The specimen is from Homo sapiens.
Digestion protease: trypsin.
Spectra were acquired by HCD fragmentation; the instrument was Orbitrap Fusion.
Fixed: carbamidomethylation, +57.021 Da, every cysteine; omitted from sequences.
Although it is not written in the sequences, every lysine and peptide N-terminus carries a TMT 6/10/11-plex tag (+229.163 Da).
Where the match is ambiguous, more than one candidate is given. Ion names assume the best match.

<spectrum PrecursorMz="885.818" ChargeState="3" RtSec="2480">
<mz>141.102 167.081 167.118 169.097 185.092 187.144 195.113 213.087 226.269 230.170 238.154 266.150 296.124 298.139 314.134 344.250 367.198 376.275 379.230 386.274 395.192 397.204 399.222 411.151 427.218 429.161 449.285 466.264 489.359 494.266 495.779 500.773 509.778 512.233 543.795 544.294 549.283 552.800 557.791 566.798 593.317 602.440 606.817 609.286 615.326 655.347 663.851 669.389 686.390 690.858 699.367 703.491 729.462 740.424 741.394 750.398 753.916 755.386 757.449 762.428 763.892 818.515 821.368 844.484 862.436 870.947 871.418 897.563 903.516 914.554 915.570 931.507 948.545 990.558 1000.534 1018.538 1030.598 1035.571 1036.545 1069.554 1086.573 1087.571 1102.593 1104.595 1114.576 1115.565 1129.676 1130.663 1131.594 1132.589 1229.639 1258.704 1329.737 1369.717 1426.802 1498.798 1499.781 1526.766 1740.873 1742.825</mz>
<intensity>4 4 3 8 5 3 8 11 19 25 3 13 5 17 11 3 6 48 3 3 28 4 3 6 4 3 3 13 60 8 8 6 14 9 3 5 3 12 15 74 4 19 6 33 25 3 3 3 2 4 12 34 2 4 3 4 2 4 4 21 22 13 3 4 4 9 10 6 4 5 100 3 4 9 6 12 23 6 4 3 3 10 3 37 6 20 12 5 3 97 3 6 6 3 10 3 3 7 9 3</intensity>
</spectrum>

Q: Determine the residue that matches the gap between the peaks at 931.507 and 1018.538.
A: Measured gap 87.031 versus residue mass 87.032: a match to serine (S).

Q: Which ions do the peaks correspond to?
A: 376.275 is y1, 489.359 is y2, 602.440 is y3, 703.491 is y4, 818.515 is y5, 915.570 is y6, 1030.598 is y7, 1129.676 is y8, 1258.704 is y9, 1329.737 is y10, 1426.802 is y11, 762.428 is y12^2, 386.274 is b1, 757.449 is b5, 379.230 is b5^2, 844.484 is b6, 931.507 is b7, 466.264 is b7^2, 1018.538 is b8, 509.778 is b8^2, 1132.589 is b9, 566.798 is b9^2, 1229.639 is b10, 615.326 is b10^2, 663.851 is b11^2, 699.367 is b12^2, 1526.766 is b13, 763.892 is b13^2, 1740.873 is b15, 870.947 is b15^2, 897.563 is y6-H2O, 449.285 is y6-H2O^2, 753.916 is y12-NH3^2, 669.389 is b4-NH3, 740.424 is b5-NH3, 1000.534 is b8-H2O, 500.773 is b8-H2O^2, 1114.576 is b9-H2O, 1115.565 is b9-NH3, 557.791 is b9-H2O^2, 606.817 is b10-NH3^2, 655.347 is b11-NH3^2, 690.858 is b12-NH3^2, 755.386 is b13-NH3^2, 862.436 is b15-NH3^2, 1131.594 is b20-H2O^2, 903.516 is a7, 990.558 is a8, 1104.595 is a9, 141.102 is internal-PA-CO, 167.118 is internal-PP-CO, 169.097 is internal-PA, 185.092 is internal-DP-CO, 195.113 is internal-PP, 213.087 is internal-DP, 266.150 is internal-PPA, 296.124 is internal-PDT-H2O, 298.139 is internal-PAE, 314.134 is internal-PDT, 395.192 is internal-PPAE, 397.204 is internal-PAEV, 427.218 is internal-PDTI, 429.161 is internal-DPDT, 512.233 is internal-PAEVD, 609.286 is internal-PPAEVD, 230.170 is cleaved tag

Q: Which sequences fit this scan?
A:
#1 RVNSASSSNPPAEVDPDTILK (confident)

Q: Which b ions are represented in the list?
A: b1, b5, b6, b7, b8, b9, b10, b11, b12, b13 and b15.

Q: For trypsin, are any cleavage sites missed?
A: Missed sites: 1, after R1.

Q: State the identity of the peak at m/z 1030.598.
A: The peak at m/z 1030.598 is the ion y7, which here means the last 7 residues (DPDTILK), charge 1+.